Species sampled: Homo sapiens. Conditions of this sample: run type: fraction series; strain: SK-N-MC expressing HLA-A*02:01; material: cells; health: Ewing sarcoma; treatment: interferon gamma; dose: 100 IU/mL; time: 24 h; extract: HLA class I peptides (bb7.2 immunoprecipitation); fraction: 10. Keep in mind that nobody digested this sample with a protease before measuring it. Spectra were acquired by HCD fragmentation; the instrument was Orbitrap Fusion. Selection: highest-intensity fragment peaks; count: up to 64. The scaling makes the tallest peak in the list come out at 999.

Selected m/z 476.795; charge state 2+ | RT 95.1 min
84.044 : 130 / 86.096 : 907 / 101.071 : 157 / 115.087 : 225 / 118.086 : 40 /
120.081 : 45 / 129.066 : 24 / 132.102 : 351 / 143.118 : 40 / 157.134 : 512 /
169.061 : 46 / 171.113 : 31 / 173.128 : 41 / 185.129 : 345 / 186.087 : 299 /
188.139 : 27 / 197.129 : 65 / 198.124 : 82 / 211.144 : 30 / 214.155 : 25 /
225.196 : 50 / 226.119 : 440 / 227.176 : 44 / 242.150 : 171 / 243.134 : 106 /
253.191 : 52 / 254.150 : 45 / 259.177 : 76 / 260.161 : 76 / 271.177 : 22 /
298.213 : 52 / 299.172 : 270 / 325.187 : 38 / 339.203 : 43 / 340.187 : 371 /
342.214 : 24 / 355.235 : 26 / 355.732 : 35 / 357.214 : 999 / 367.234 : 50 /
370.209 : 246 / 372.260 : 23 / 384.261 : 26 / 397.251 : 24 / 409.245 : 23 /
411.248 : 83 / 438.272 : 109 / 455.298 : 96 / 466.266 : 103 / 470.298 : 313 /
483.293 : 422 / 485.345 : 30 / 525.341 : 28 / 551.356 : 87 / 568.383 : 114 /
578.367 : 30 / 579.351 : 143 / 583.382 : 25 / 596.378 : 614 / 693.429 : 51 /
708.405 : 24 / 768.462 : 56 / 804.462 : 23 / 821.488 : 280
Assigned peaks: y3 357.214 | Imm-L/I 86.096 | b6 596.378 | a2 157.134 | internal-PQ 226.119 | b5 483.293 | y3-NH3 340.187 | y1 132.102 | b2 185.129 | y4 470.298 | internal-GQ 186.087 | b8 821.488 | internal-LGQ 299.172 | b4 370.209 | b3 242.150 | Imm-Q 101.071 | b6-NH3 579.351 | Imm-Q-NH3 84.044 | a6 568.383 | y2-NH3 243.134 | b5-NH3 466.266 | a5 455.298 | internal-PQ-CO 198.124 | y2 260.161 | y7 768.462 | b7 693.429 | internal-IL 227.176 | y3-H2O 339.203 | internal-LG-CO 143.118 | internal-LG 171.113 | b6-H2O 578.367 | internal-LP 211.144 | internal-QIL 355.235 | y5 583.382 | a3 214.155 | a4 342.214 | b8-NH3 804.462
Best hit: ALGQILPQL 99%
Molecular formula: C44H77N11O12
Monoisotopic mass: 951.5753 Da
Bond coverage: 7 of 8
Protein match: Phosphatidate phosphatase LPIN2 (LPIN2, Q92539)
Species: Homo sapiens
Precursor neutral mass: 951.575 Da